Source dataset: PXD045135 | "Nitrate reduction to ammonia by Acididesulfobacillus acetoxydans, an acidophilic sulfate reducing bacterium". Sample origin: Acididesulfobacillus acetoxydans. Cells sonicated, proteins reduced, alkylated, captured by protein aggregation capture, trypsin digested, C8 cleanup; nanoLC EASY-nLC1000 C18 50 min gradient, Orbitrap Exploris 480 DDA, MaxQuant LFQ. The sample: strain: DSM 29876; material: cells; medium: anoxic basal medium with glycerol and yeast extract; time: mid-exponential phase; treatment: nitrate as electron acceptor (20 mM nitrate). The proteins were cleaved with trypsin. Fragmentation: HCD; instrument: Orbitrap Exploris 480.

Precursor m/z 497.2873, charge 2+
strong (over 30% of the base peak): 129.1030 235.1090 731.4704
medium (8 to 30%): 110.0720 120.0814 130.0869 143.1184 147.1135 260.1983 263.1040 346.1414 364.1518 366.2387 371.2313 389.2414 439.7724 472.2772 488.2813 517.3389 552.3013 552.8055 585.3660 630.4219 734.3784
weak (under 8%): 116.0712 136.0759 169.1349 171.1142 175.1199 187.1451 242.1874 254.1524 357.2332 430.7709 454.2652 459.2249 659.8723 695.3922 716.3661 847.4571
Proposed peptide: DFTLKELK (0.99)
Molecular formula: C46H76N10O14
Theoretical neutral mass: 992.5542 Da
Mass error: +5.8 ppm
Cleavages seen: 7 of 7
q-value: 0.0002
Precursor neutral mass: 992.560 Da
Peak identities: 120.0814 (imm F), 129.1030 (y(1)-H2O), 130.0869 (y(1)-NH3), 147.1135 (y(1)), 235.1090 (a(2)), 242.1874 (y(2)-H2O), 260.1983 (y(2)), 263.1040 (b(2)), 346.1414 (b(3)-H2O), 357.2332 (y(6)-H2O^2), 364.1518 (b(3)), 366.2387 (y(6)^2), 371.2313 (y(3)-H2O), 389.2414 (y(3)), 430.7709 (y(7)-H2O^2), 439.7724 (y(7)^2), 459.2249 (b(4)-H2O), 472.2772 (internal TLKE), 488.2813 (precursor-H2O^2), 517.3389 (y(4)), 630.4219 (y(5)), 716.3661 (b(6)-H2O), 731.4704 (y(6)), 734.3784 (b(6)), 847.4571 (b(7))